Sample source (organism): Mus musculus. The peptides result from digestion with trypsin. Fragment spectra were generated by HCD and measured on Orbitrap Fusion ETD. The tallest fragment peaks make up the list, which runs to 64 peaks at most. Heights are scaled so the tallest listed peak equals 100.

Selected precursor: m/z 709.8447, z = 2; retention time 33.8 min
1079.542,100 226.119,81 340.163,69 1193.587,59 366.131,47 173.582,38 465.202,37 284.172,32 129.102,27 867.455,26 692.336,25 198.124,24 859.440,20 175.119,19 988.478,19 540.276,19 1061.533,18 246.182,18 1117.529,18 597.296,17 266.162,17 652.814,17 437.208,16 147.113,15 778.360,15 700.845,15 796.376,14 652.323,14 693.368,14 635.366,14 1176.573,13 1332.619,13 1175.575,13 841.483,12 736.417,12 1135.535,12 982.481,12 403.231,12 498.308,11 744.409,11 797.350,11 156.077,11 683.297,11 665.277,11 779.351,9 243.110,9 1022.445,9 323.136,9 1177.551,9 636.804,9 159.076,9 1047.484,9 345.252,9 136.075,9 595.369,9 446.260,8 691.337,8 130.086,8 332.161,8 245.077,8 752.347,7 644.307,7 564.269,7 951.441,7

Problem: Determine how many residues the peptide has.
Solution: A total of 12 residues.

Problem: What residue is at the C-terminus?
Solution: Lysine (K)

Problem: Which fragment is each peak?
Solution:
- 147.113: y1 +K
- 284.172: y2 +H
- 498.308: y4 +TI
- 635.366: y5 +H
- 736.417: y6 +T
- 867.455: y7 +M
- 982.481: y8 +D
- 1079.542: y9 +P
- 540.276: y9(2+)
- 1193.587: y10 +N
- 597.296: y10(2+)
- 226.119: b2 +PQ
- 340.163: b3 +N
- 437.208: b4 +P
- 683.297: b6 +DM
- 1022.445: b9 +THT
- 1135.535: b10 +I
- 636.804: b11(2+) +H
- 129.102: y1-H2O
- 130.086: y1-NH3
- 266.162: y2-H2O
- 1061.533: y9-H2O
- 1175.575: y10-H2O
- 1176.573: y10-NH3
- 652.323: y11-H2O(2+)
- 652.814: y11-NH3(2+)
- 323.136: b3-NH3
- 665.277: b6-H2O
- 1117.529: b10-H2O
- 198.124: a2
- 700.845: prec-H2O(2+)
- 243.110: QN internal

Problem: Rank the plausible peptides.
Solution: PQNPDMTHTIHK 0.99

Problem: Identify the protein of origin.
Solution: Endoplasmic reticulum-Golgi intermediate compartment protein 1 (Ergic1, Q9DC16), residues 141 to 152.

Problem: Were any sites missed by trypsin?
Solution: No, none.

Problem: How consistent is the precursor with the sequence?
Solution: m/z (calc) = 709.8459; error = -1.7 ppm.